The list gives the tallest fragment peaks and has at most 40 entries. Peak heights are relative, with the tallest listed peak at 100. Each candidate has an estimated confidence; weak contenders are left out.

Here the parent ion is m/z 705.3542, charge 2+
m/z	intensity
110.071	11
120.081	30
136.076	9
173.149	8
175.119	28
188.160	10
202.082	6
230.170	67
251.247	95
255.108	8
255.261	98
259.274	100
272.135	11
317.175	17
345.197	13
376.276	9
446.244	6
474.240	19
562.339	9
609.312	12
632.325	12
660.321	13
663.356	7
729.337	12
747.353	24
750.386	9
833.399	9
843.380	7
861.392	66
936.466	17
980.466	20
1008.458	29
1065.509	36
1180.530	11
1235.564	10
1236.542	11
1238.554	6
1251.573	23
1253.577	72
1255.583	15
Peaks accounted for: y1+ +R (175.119) | y5+ (663.356) | y6+ +S (750.386) | y7+ +W (936.466) | y8+ +E (1065.509) | b1+ +(tmt)-D (345.197) | b2+ +E (474.240) | b3+ +W (660.321) | b4+ +S (747.353) | b5+ +N (861.392) | b6+ +F (1008.458) | y2-NH3+ (272.135) | b4-H2O+ (729.337) | b5-H2O+ (843.380) | a2+ (446.244) | a3+ (632.325) | a5+ (833.399) | a6+ (980.466) | F immonium (120.081) | intact tag (230.170)
Rank 1: (tmt)-DEWSNFLNR
Probability: 99%
Monoisotopic mass: 1408.6938 Da | Precursor mass error: +0.0 ppm | Matched intensity: 45% | Bonds covered: 7 of 8 | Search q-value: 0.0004 | Precursor neutral mass: 1408.694 Da | Order not fixed by the main ion series: L7-N8

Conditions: Origin (species): Mytilus galloprovincialis. Proteins were digested with trypsin. Acquisition instrument: LTQ Orbitrap Elite.